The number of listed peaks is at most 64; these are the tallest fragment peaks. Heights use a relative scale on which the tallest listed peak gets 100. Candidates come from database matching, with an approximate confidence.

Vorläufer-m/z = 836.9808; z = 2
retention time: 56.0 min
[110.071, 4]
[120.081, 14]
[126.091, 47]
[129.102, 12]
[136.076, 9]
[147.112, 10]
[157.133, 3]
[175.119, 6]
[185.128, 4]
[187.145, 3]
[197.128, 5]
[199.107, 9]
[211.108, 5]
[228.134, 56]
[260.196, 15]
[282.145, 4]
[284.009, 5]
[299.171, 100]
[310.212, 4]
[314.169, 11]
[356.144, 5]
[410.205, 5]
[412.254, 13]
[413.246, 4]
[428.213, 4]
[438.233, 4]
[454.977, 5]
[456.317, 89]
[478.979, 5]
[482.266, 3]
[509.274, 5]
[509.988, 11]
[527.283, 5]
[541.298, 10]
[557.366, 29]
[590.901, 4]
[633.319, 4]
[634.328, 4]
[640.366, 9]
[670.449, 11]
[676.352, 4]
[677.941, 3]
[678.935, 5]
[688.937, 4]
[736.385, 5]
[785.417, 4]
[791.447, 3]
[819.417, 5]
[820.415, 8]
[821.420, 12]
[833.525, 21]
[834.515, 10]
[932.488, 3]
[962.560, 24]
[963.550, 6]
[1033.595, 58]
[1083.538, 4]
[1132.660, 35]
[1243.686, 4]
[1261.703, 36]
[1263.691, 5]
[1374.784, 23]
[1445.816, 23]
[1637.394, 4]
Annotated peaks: {"147.112": "y(1) +K", "260.196": "y(2) +L", "456.317": "y(4) +PV", "557.366": "y(5) +T", "670.449": "y(6) +L", "962.560": "y(8) +EY", "1033.595": "y(9) +A", "1132.660": "y(10) +V", "1261.703": "y(11) +E", "1374.784": "y(12) +L", "1445.816": "y(13) +A", "228.134": "b(2) +[Acetyl]-GK", "299.171": "b(3) +A", "412.254": "b(4) +L", "541.298": "b(5) +E", "640.366": "b(6) +V", "129.102": "y(1)-H2O", "1243.686": "y(11)-H2O", "211.108": "b(2)-NH3", "282.145": "b(3)-NH3", "157.133": "internal AL-CO", "185.128": "internal AL", "197.128": "internal PV", "199.107": "internal TP", "310.212": "internal PVL", "314.169": "internal ALE", "136.076": "imm Y"}
Hits: {"[Acetyl]-GKALEVAEYLTPVLK": "95%"}
Modifications: acetylation on the N-terminus; Molecular formula: C78H129N17O23; Theoretical neutral mass: 1671.9447 Da; Error: +1.4 ppm; Source protein: Ubiquitin-like-conjugating enzyme ATG3 (ATG3, Q9NT62); Observed mass: 1671.947 Da

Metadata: The sample was prepared from Homo sapiens. Protease: trypsin. The data were collected using HCD fragmentation.